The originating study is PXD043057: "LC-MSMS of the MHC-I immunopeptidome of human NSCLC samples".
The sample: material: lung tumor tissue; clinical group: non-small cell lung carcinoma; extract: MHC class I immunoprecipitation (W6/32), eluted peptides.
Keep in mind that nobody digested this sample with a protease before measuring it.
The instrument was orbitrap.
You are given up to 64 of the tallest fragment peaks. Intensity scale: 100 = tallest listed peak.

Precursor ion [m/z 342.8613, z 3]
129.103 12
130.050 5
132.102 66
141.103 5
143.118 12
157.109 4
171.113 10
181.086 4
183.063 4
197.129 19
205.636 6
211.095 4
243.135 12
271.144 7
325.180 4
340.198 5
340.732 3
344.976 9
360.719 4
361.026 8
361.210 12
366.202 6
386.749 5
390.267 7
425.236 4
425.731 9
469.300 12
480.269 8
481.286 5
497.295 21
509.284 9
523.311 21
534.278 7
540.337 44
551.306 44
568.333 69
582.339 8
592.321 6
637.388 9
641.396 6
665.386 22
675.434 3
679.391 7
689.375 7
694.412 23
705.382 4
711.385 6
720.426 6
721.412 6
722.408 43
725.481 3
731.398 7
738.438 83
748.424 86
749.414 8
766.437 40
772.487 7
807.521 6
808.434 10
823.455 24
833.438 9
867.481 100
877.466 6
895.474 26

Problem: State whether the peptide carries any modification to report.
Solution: No modification to report.

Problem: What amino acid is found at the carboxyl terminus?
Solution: Leucine or isoleucine, written L/I.

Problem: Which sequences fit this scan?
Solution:
  RPRSAPTEL [almost certain]

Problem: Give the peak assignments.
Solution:
m/z 132.10: y1
m/z 205.64: b3^2+
m/z 497.30: b4
m/z 568.33: b5
m/z 665.39: b6
m/z 766.44: b7
m/z 895.47: b8
m/z 243.14: y2-H2O
m/z 480.27: b4-NH3
m/z 551.31: b5-NH3
m/z 748.42: b7-H2O
m/z 749.41: b7-NH3
m/z 877.47: b8-H2O
m/z 469.30: a4
m/z 540.34: a5
m/z 637.39: a6
m/z 738.44: a7
m/z 867.48: a8
m/z 509.28: PRSAP internal

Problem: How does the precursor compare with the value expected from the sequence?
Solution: Taking 342.8612 as the calculated m/z, the error equals +0.3 ppm.

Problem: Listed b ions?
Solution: b3, b4, b5, b6, b7 and b8.